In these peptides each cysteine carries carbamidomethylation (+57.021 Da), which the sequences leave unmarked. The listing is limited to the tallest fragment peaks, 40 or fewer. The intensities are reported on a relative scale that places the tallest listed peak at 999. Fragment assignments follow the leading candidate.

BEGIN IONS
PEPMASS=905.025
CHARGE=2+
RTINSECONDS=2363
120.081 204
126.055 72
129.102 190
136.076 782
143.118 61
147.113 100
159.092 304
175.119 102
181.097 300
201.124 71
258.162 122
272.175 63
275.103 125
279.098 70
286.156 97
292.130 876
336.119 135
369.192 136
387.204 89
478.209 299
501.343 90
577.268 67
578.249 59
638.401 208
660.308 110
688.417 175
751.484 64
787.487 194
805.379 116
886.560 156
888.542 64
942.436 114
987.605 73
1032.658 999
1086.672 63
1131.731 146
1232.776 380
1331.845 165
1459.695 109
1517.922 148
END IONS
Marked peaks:
| m/z | ion |
|---|---|
| 147.113 | y(1) |
| 501.343 | y(5) |
| 638.401 | y(6) |
| 751.484 | y(7) |
| 1032.658 | y(10) |
| 1131.731 | y(11) |
| 1232.776 | y(12) |
| 1331.845 | y(13) |
| 1517.922 | y(14) |
| 292.130 | b(2) |
| 478.209 | b(3) |
| 129.102 | y(1)-18 |
| 275.103 | b(2)-17 |
| 201.124 | internal VT |
| 258.162 | internal WV-28 |
| 286.156 | internal WV |
| 369.192 | internal WVT-18 |
| 387.204 | internal WVT |
| 136.076 | imm Y |
| 159.092 | imm W |
Likeliest peptide: YQWVTVPLAIHGVVVK
Confidence: 99%
Theoretical neutral mass: 1808.0349 Da | Explained intensity: 70% | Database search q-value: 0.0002

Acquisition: Digested with trypsin. Recorded with HCD fragmentation (instrument: Q Exactive HF).